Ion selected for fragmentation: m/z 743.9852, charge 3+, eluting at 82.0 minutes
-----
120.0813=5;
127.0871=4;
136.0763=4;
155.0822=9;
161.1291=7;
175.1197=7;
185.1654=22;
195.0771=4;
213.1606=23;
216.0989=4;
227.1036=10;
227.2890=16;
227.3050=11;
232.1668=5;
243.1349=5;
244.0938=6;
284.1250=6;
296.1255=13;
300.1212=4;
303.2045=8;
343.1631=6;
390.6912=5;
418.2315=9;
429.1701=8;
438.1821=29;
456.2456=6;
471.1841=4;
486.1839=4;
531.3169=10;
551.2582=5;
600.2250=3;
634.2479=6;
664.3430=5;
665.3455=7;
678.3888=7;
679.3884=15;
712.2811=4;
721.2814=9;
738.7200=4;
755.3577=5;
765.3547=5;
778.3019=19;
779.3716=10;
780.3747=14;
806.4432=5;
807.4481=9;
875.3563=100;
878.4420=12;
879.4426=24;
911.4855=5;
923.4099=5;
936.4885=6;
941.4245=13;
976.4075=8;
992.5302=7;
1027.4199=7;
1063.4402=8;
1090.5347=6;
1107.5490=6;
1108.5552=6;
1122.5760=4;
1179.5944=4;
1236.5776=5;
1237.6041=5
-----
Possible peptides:
1. IVENPSDEGPESTPGSYC[Methylthio]FR | confident
Modifications: methylthio (MMTS) blocking on C18
Calculated monoisotopic mass: 2228.9354 Da
Precursor error: -0.7 ppm
Bonds covered: 12 of 19
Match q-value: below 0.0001
Order not fixed by the main ion series: I1-V2, E3-N4, P5-D7, E8-G9, P10-E11, C18-F19
Ion assignments: 120.0813 (imm(F)); 127.0871 (int(GP-CO)); 136.0763 (imm(Y)); 155.0822 (int(GP)); 175.1197 (y1); 185.1654 (a2); 213.1606 (b2); 216.0989 (int(EN-CO)); 227.1036 (int(PE)); 244.0938 (int(EN)); 284.1250 (int(EGP)); 300.1212 (int(PSD)); 343.1631 (int(VEN)); 438.1821 (y7(2+)); 456.2456 (b4); 471.1841 (y3); 486.1839 (int(PSDEG)); 634.2479 (y4); 721.2814 (y5); 755.3577 (b7); 778.3019 (y6); 875.3563 (y7); 923.4099 (b9-H2O); 941.4245 (b9); 976.4075 (y8); 1063.4402 (y9)

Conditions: Sample organism: Arabidopsis thaliana. Sample details: strain: Col-0; material: seedlings, 7-day-old; extract: streptavidin pull-down of biotinylated proteins, on-bead trypsin digest. The sample was digested using trypsin. Fragment spectra were generated by HCD and measured on Orbitrap Exploris 480.